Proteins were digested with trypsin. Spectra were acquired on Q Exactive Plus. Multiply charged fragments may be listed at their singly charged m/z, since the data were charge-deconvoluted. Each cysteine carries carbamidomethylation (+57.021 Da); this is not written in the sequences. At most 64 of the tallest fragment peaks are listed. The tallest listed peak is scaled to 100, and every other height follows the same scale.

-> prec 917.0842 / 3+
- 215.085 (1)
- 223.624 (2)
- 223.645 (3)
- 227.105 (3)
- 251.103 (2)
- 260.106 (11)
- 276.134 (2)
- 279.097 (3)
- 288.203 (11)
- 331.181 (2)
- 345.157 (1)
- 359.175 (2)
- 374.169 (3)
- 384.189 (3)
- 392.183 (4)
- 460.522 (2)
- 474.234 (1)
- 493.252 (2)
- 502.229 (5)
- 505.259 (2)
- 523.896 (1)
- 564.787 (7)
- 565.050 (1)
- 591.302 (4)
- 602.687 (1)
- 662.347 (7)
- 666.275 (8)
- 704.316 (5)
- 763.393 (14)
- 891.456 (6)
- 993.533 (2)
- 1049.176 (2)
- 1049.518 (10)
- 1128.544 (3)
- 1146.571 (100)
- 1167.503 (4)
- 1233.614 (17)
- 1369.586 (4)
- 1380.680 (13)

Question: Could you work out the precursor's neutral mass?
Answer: Evaluating 3 × (m/z − 1.00728) gives 2748.231 Da.

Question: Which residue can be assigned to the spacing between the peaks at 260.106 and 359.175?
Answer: The gap equals 99.069 and corresponds to valine (V), which has a residue mass of 99.068.

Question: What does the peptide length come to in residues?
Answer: It has 25 residues.

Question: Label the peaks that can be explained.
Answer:
- y5, 591.302
- y6 +A, 662.347
- y7 +T, 763.393
- y8 +Q, 891.456
- y10 +GT, 1049.518
- y11 +P, 1146.571
- y12 +S, 1233.614
- y13 +F, 1380.680
- b3 +AGM, 260.106
- b4 +V, 359.175
- b6 +CF, 666.275
- b10, 1167.503
- b12 +MA, 1369.586
- y11-H2O²⁺, 564.787
- a4, 331.181
- int PE, 227.105
- int FQ, 276.134
- int FPE, 374.169
- int PGTQ, 384.189
- int PEFQ, 502.229

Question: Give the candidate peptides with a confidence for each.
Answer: AGMVCFPEFQMAFSPGTQTASELSR
Match probability: 0.99

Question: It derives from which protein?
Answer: Putative carbon-nitrogen hydrolase (NVIE_020370, A0A060HI87), residues 34 to 58.

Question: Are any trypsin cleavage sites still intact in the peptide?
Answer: There are none.

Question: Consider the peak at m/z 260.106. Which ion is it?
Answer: It is b3 at m/z 260.106: the first 3 residues (AGM), charge 1+.

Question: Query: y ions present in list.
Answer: y5, y6, y7, y8, y10, y11, y12 and y13.